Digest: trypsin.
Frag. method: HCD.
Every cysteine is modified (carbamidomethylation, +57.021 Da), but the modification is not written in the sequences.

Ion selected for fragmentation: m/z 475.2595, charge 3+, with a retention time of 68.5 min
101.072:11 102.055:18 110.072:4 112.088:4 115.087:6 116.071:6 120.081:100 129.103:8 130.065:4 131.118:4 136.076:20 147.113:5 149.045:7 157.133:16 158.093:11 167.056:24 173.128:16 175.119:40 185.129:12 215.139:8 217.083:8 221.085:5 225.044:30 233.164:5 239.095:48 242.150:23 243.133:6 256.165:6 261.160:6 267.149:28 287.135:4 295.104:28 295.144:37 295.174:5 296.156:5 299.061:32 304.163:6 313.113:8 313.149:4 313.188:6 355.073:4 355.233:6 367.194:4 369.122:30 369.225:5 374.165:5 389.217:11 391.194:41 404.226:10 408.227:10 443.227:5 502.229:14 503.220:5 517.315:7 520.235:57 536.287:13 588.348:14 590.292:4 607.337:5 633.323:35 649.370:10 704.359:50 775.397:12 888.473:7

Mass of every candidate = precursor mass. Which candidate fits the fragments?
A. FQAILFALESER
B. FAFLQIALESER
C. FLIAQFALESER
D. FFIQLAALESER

The answer is D. Matched b and y ion counts: 6 for A, 6 for B, 7 for C and 12 for D.

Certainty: 99%
Matched peaks: 101.072 [immonium Q]; 102.055 [immonium E]; 112.088 [immonium R-NH3]; 120.081 [immonium F]; 157.133 [LA-CO internal]; 158.093 [y1-NH3]; 175.119 [y1]; 185.129 [LA internal]; 215.139 [LE-CO internal]; 217.083 [ES internal]; 233.164 [FI-CO internal]; 242.150 [IQ internal]; 243.133 [LE internal]; 256.165 [LAA internal]; 261.160 [FI internal]; 267.149 [a2]; 287.135 [y2-NH3]; 295.144 [b2]; 304.163 [y2]; 313.188 [QLA internal]; 355.233 [IQL internal]; 374.165 [y3-NH3]; 389.217 [FIQ internal]; 391.194 [y3]; 408.227 [b3]; 502.229 [y4-H2O]; 520.235 [y4]; 536.287 [b4]; 633.323 [y5]; 649.370 [b5]; 704.359 [y6]; 775.397 [y7]; 888.473 [y8]